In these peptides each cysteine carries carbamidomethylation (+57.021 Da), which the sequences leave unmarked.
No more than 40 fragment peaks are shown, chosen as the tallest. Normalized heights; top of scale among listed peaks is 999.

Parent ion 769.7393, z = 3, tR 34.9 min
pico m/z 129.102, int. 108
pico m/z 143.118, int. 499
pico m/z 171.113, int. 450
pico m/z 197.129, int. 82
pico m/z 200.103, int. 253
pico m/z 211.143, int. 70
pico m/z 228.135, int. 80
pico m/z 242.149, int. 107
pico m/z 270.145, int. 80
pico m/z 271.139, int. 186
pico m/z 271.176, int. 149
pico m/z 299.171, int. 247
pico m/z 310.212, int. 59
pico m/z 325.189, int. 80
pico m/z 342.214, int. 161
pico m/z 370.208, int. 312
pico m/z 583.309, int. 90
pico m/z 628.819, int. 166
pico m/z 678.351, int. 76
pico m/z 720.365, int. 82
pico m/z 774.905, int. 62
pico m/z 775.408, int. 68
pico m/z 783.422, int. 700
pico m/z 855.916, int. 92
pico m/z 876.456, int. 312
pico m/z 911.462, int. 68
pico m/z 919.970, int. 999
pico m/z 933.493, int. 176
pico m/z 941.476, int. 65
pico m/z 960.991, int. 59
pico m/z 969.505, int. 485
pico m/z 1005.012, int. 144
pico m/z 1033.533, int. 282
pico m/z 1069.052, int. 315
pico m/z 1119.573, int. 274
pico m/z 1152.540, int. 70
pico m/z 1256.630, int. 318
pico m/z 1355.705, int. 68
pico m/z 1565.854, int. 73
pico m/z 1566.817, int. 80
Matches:
1) AVAGAVSGEPLVHWCTQQLRK, probability 0.99
Modified residues: only the fixed ones; Chemical formula: C101H163N31O29S; Share of listed intensity explained: 86%; Order not fixed by the main ion series: A1-V2, G8-E9, P10-L11, C15-K21
Identified fragments:
y1-H2O: 129.102
a2: 143.118
b2: 171.113
internal AGA: 200.103
internal PL: 211.143
internal VAG: 228.135
b3: 242.149
a4: 271.176
b4: 299.171
internal PLV: 310.212
a5: 342.214
b5: 370.208
y9(2+): 628.819
y10(2+): 678.351
y12-NH3(2+): 774.905
y12-NH3(2+) iso1: 775.408
y12(2+): 783.422
y14(2+): 876.456
y15-NH3(2+): 911.462
y15(2+): 919.970
y7: 933.493
y16-NH3(2+): 960.991
y16(2+): 969.505
y18(2+): 1033.533
y19(2+): 1069.052
y8: 1119.573
y9: 1256.630
y10: 1355.705

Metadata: Conditions of this sample: run type: standard. Fragmentation used: HCD. Sample: chemically synthesised peptides.